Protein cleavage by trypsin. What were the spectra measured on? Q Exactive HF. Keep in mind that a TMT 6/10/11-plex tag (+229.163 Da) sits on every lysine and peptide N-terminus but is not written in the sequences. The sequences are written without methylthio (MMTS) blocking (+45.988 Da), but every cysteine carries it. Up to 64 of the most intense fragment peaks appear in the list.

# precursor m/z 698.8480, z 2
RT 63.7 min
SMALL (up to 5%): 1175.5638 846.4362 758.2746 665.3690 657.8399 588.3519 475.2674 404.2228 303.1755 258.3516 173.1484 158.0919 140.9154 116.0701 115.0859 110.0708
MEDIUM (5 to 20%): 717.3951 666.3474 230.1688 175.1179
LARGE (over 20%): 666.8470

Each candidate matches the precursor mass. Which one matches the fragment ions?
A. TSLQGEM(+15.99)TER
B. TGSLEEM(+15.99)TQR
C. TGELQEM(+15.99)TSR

B, TGSLEEM(+15.99)TQR. Matched fragment ions of the b and y series: 1 for A, 7 for B and 1 for C.

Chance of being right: 0.99
Assigned peaks: 175.1179 [y(1)], 303.1755 [y(2)], 404.2228 [y(3)], 475.2674 [b(3)], 588.3519 [b(4)], 717.3951 [b(5)], 846.4362 [b(6)], 158.0919 [y(1)-NH3], 666.8470 [precursor-CH4SO(2+)], 230.1688 [intact tag]